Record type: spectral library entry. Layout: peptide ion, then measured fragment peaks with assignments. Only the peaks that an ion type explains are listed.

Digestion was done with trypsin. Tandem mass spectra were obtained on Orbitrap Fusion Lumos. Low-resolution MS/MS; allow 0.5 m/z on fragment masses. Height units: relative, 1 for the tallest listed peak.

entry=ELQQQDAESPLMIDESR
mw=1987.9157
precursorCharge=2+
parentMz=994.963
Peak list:
	175.2 / 0.23 = y1
	215.3 / 0.28 = a2
	225.2 / 0.17 = b2-18
	244.2 / 0.25 = y2-18
	262.3 / 1.00 = y2
	353.2 / 0.47 = b3-18
	371.2 / 0.18 = b3
	391.3 / 0.58 = y3
	481.3 / 0.19 = b4-18
	506.3 / 0.49 = y4
	619.3 / 0.25 = y5
	750.4 / 0.21 = y6
	930.6 / 0.28 = y16(2+)
	960.5 / 0.90 = y8
	985.9 / 0.22 = prec-18(2+)
	1047.6 / 0.73 = y9
	1176.5 / 0.28 = y10
	1247.5 / 0.23 = y11
	1362.6 / 0.16 = y12
Assignment confidence: 0.99

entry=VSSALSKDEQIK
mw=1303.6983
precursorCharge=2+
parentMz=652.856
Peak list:
	129.1 / 0.57 = y1-18
	147.1 / 0.64 = y1
	159.2 / 0.48 = a2
	187.2 / 0.30 = b2
	256.2 / 0.27 = b3-18
	260.3 / 0.24 = y2
	327.3 / 0.41 = b4-18
	388.3 / 0.57 = y3
	517.4 / 0.44 = y4
	559.8 / 0.56 = y10(2+)
	603.5 / 1.00 = y11(2+)
	632.4 / 0.23 = y5
	644.1 / 0.58 = prec-18(2+)
	760.5 / 0.28 = y6
	847.5 / 0.68 = y7
	960.6 / 0.30 = y8
	1118.7 / 0.21 = y10
Assignment confidence: 0.99